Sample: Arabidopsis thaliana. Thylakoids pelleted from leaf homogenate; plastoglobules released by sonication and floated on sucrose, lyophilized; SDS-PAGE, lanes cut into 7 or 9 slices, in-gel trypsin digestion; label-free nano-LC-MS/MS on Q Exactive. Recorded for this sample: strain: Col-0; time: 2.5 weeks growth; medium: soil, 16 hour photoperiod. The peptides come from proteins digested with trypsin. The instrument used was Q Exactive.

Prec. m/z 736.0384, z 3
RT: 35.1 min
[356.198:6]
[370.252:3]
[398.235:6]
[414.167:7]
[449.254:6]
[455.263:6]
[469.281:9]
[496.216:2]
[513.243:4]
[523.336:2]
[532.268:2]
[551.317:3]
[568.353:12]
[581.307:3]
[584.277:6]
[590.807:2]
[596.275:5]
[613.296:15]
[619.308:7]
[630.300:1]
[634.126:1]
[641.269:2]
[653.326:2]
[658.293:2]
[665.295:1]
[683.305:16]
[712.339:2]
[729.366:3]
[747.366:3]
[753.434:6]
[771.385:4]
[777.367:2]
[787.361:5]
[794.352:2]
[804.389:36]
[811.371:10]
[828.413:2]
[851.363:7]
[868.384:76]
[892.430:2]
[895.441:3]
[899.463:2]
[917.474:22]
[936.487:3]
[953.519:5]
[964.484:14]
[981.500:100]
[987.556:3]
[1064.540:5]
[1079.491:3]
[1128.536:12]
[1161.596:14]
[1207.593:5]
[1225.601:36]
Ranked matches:
* IGQVAVGGAGGNPFLGQSM[Oxidation]SSQK (prob. 90%)
Modified residues: oxidation on M19; Elemental formula: C93H152N28O32S; Monoisotopic mass: 2205.0848 Da; Precursor mass error: +3.9 ppm; Matched intensity: 84%; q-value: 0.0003; Neutral mass: 2205.093 Da; Stretches of unproven order: I1-V4, G7-A9, G10-N12, F14-L15, M19-K23
Marked peaks: {"int. GQVA": 356.20, "b4+": 398.24, "b5+": 469.28, "b6-NH3+": 551.32, "b6+": 568.35, "y5+": 596.28, "y11++": 613.30, "y6-CH4SO+": 619.31, "y6-H2O+": 665.30, "y6+": 683.31, "y7-CH4SO+": 747.37, "b9+": 753.43, "y7-NH3+": 794.35, "y8-CH4SO+": 804.39, "y7+": 811.37, "y8-NH3+": 851.36, "y8+": 868.38, "y9-CH4SO+": 917.47, "a12+": 953.52, "b12-NH3+": 964.48, "b12+": 981.50, "y10-CH4SO+": 1064.54, "y10+": 1128.54, "y11-CH4SO+": 1161.60, "y11-H2O+": 1207.59, "y11+": 1225.60}